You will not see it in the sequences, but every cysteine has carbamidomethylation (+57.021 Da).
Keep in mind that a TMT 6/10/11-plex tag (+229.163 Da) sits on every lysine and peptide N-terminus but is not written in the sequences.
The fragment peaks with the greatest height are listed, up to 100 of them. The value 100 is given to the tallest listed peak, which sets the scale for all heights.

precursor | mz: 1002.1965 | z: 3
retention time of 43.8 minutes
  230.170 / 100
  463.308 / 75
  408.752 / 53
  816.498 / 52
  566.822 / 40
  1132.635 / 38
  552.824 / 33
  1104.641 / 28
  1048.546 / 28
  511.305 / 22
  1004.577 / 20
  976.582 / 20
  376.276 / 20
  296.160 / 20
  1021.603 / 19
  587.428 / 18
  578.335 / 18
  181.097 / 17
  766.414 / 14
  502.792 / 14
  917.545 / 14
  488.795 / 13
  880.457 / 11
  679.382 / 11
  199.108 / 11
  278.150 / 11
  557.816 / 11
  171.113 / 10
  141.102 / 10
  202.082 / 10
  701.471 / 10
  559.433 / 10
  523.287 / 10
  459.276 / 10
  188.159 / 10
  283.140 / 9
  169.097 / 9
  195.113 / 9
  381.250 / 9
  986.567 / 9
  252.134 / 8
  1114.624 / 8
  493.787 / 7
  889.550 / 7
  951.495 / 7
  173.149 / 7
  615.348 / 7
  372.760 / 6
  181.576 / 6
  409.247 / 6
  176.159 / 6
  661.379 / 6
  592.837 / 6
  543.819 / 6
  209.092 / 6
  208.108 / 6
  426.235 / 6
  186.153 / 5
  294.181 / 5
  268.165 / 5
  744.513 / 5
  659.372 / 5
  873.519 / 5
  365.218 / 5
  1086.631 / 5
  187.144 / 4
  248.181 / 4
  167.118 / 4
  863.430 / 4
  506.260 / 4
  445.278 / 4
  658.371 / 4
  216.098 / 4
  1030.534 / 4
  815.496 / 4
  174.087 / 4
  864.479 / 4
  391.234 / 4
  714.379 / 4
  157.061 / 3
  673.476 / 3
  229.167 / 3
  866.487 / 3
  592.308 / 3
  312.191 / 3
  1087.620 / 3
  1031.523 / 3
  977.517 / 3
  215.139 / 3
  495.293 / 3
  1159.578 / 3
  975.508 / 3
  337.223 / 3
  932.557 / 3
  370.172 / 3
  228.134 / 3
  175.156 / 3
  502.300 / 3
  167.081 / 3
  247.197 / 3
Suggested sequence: KNDTSQPPTLNSSQPANSTDSK, 0.99
Modified residues: only the fixed ones
Elemental formula: C117[13C]12H213N32[15N]3O46
Theoretical neutral mass: 3003.5718 Da
Precursor error: -1.4 ppm
Explained intensity: 76%
Bond coverage: 15 of 21
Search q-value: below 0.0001
Taxon: Mus musculus
Residues whose order the peaks leave open: P8-Q14
Fragment ions:
- y1, 376.276
- y2, 463.308
- y3, 578.335
- y4, 679.382
- y5, 766.414
- y6, 880.457
- y7, 951.495
- y8, 1048.546
- b1, 587.428
- b2, 701.471
- b3, 816.498
- b3^2, 408.752
- b4, 917.545
- b4^2, 459.276
- b5, 1004.577
- b5^2, 502.792
- b6, 1132.635
- b6^2, 566.822
- b7^2, 615.348
- y6-NH3, 863.430
- y8-H2O, 1030.534
- y8-NH3, 1031.523
- y9-NH3, 1159.578
- b5-H2O, 986.567
- b5-H2O^2, 493.787
- b6-H2O, 1114.624
- b6-H2O^2, 557.816
- a1, 559.433
- a2, 673.476
- a4, 889.550
- a5, 976.582
- a6, 1104.641
- internal PA-CO, 141.102
- internal PP-CO, 167.118
- internal PA, 169.097
- internal PT-CO, 171.113
- internal NS-CO, 174.087
- internal PT-H2O, 181.097
- internal TL-CO, 187.144
- internal PP, 195.113
- internal PT, 199.108
- internal NS, 202.082
- internal TL, 215.139
- internal SQ, 216.098
- internal LN, 228.134
- internal PPT-H2O, 278.150
- internal PAN, 283.140
- internal PTL-H2O, 294.181
- internal PPT, 296.160
- internal PTL, 312.191
- internal PANS, 370.172
- internal PPTL, 409.247
- internal PTLN, 426.235
- internal PPTLN, 523.287
- intact tag, 230.170

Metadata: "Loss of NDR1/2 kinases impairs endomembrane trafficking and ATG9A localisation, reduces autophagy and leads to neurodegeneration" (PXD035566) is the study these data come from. The sample material stems from Mus musculus. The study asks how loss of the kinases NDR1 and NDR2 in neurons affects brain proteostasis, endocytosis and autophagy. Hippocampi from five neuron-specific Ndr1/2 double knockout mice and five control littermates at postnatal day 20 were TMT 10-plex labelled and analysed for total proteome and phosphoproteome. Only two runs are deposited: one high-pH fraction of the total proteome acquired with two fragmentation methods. The enzyme used for digestion was trypsin. MS2 spectra: HCD, acquired on Orbitrap Eclipse.